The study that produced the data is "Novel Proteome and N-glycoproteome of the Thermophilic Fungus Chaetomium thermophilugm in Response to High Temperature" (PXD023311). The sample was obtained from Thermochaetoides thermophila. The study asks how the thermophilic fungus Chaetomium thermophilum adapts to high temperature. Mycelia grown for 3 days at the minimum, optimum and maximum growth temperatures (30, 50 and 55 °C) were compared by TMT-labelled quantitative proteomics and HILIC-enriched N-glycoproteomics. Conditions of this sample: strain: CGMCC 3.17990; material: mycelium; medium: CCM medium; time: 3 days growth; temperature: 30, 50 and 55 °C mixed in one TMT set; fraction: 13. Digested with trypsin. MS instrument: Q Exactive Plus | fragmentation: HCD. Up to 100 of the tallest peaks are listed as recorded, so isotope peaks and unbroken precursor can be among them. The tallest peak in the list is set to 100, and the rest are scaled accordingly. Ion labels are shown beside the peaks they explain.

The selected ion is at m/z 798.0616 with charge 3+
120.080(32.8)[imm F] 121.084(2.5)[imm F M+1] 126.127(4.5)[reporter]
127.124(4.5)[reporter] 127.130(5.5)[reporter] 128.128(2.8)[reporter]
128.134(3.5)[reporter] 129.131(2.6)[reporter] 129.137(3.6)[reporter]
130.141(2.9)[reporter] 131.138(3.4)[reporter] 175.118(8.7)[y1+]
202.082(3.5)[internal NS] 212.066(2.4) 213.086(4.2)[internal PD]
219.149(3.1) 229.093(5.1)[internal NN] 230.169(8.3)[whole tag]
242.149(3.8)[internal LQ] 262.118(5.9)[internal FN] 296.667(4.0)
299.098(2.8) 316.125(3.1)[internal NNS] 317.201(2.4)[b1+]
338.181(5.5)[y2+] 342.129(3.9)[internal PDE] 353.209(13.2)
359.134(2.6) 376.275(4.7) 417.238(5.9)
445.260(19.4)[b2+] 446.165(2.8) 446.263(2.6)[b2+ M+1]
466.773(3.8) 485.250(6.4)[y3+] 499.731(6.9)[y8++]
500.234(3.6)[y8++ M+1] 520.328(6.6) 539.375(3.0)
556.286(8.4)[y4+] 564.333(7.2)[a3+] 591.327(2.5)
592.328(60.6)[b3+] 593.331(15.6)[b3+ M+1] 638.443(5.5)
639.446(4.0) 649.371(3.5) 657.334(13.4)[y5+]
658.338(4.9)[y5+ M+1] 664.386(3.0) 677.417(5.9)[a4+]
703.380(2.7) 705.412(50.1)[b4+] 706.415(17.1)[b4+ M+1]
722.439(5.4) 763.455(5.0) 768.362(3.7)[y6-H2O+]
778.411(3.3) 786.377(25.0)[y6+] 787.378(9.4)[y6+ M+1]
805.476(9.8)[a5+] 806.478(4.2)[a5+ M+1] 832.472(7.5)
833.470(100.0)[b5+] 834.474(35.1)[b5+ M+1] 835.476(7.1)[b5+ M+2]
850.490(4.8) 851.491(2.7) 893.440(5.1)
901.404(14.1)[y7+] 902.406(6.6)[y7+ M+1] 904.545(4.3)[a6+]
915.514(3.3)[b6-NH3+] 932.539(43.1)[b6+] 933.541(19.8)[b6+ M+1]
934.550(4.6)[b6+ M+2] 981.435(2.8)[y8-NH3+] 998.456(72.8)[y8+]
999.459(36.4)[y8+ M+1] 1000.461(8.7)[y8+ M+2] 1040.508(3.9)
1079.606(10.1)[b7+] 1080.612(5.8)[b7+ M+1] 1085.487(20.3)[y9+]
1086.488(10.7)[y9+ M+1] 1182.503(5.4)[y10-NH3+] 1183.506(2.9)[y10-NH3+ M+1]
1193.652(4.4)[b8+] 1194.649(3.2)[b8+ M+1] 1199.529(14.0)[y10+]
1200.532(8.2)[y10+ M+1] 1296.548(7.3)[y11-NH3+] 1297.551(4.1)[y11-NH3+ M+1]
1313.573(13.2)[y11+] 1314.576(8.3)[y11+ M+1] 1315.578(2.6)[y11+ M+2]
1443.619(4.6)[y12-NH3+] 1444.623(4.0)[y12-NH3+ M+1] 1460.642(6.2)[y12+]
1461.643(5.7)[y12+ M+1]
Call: (tmt)-SQFLQVFNNSPDETAFYR, probability 0.99
Modified residues: a TMT 6/10/11-plex tag on the N-terminus; Elemental formula: C106[13C]4H159N26[15N]O33; Calculated mass: 2391.1698 Da; Bonds covered: 17 of 17; Organism: Chaetomium thermophilum; Stretches of unproven order: none